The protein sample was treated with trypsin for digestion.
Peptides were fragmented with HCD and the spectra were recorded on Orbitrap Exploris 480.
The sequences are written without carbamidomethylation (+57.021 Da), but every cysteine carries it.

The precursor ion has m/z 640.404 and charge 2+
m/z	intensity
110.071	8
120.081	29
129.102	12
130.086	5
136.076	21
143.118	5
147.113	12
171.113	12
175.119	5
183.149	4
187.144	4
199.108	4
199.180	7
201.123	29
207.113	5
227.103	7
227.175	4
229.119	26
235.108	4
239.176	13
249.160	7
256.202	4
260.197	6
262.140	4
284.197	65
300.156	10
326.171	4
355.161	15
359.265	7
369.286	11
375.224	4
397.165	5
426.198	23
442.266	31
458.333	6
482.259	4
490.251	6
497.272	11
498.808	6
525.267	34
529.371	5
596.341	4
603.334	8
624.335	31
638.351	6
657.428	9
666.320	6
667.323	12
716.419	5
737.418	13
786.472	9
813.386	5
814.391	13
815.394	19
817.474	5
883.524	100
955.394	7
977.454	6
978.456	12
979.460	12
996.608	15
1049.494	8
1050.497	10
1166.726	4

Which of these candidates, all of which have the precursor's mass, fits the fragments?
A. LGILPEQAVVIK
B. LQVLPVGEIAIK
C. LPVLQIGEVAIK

Select A (LGILPEQAVVIK).

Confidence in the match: 0.99
Annotation: y8 at 883.524, b3 at 284.197, PEQAV internal at 525.267, y8++ at 442.266, PEQAVV internal at 624.335, PEQA internal at 426.198, y9 at 996.608, PEQ internal at 355.161, y1-H2O at 129.102, b2 at 171.113, y1 at 147.113, y6 at 657.428, y7 at 786.472, y3 at 359.265, y2 at 260.197, y4 at 458.333, y9++ at 498.808, y5 at 529.371, y1-NH3 at 130.086, a2 at 143.118, a3 at 256.202
Looks chimeric with: GAMHIGSDADFTIIDLDK (3+), giving y2 at 262.140, y3 at 375.224, b4 at 397.165, y4 at 490.251, y5 at 603.334, y6 at 716.419, b10 at 955.394